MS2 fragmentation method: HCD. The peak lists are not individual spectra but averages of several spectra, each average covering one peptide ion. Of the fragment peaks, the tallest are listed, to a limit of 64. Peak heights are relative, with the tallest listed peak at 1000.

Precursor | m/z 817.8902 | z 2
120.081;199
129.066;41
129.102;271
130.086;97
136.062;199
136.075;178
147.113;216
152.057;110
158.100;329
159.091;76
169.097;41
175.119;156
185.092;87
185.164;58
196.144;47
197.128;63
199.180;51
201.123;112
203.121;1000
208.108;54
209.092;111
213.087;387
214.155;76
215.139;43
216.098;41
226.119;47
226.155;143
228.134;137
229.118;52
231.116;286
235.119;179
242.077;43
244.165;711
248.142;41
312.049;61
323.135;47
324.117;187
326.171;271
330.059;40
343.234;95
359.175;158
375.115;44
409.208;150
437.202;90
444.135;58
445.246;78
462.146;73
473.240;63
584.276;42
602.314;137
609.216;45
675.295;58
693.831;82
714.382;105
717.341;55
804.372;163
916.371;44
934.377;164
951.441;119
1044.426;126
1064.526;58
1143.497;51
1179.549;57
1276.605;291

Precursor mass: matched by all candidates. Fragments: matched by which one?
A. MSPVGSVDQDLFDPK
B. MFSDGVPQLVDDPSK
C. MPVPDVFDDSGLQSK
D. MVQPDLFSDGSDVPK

D. Matches among the b and y ions: 3 for A, 1 for B, 1 for C and 12 for D.

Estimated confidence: confident, 99%
Labelled peaks:
  203.12 a2
  244.17 y2
  213.09 PD internal
  1276.61 y12
  231.12 b2
  129.10 y1-H2O
  326.17 PDL internal
  147.11 y1
  120.08 imm. F
  804.37 y8
  359.18 b3
  226.16 y2-H2O
  228.13 VQ internal
  602.31 y6
  951.44 y9
  201.12 DL-CO internal
  130.09 y1-NH3
  343.23 y3
  185.09 PD-CO internal
  693.83 y13-H2O++
  473.24 PDLF internal
  197.13 VP internal
  1064.53 y10
  675.30 PDLFSD internal
  1179.55 y11
  717.34 y7
  229.12 DL internal
  226.12 QP internal
  375.12 DGSD internal